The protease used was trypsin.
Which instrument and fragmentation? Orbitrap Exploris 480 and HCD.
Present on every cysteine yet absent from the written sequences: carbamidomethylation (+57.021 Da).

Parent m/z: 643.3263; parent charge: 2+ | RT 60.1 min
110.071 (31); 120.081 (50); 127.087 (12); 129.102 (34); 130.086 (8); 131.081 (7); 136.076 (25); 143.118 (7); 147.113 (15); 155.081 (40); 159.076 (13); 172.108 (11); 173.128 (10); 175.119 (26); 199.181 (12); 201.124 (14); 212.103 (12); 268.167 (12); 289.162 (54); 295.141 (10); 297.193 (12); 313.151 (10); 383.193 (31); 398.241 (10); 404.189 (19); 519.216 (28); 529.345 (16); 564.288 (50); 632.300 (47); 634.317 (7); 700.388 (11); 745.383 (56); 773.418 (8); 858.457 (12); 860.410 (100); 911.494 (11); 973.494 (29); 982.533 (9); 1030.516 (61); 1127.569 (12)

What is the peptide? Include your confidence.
{"TGPGLDLLDDNR": 0.99}

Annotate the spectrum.
127.087	int(GP-CO)
131.081	a2
155.081	int(GP)
159.076	b2
175.119	y1
212.103	int(GPG)
268.167	int(PGL)
289.162	y2
295.141	b4-H2O
313.151	b4
383.193	int(PGLD)
404.189	y3
519.216	y4
564.288	y10²⁺
632.300	y5
634.317	precursor-H2O²⁺
745.383	y6
860.410	y7
973.494	y8
1030.516	y9
1127.569	y10

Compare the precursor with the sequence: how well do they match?
The mass error is +5.5 ppm, as the calculated m/z is 643.3228.

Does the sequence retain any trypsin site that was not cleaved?
Zero missed sites.

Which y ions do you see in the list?
y1, y2, y3, y4, y5, y6, y7, y8, y9 and y10.

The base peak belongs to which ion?
m/z 860.410, ion y7, the last 7 residues (DLLDDNR), charge 1+.